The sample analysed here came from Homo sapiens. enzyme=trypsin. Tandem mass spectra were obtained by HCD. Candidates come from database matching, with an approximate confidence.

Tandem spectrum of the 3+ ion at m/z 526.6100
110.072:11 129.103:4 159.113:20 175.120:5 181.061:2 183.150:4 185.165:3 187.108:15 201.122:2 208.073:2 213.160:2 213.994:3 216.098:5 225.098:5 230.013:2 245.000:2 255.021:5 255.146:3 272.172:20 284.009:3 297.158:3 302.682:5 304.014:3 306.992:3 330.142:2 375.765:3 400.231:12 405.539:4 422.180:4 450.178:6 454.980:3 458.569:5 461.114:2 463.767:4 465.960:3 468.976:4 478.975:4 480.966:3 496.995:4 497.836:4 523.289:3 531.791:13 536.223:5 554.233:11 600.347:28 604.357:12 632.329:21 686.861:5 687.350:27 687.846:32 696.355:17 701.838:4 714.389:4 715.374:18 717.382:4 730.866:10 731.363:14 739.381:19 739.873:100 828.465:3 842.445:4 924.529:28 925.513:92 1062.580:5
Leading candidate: VSQNSHPIN[Deamidated]SLQPR (0.90)
Mods: deamidation on N9; Molecular formula: C66H108N22O23; Precursor error: +7.9 ppm; Matched intensity: 71%; Measured neutral mass: 1576.808 Da; Residues whose order the peaks leave open: N4-S5, S10-L11
Peak annotations: 175.120 -> y1, 272.172 -> y2, 400.231 -> y3, 600.347 -> y5, 715.374 -> y6, 828.465 -> y7, 925.513 -> y8, 1062.580 -> y9, 531.791 -> y9^2, 632.329 -> y11^2, 696.355 -> y12^2, 739.873 -> y13^2, 187.108 -> b2, 255.146 -> y2-NH3, 687.350 -> y12-H2O^2, 687.846 -> y12-NH3^2, 730.866 -> y13-H2O^2, 731.363 -> y13-NH3^2, 297.158 -> b3-H2O, 159.113 -> a2, 201.122 -> SL internal, 216.098 -> SQ internal, 225.098 -> SH internal, 330.142 -> SQN internal, 110.072 -> immonium H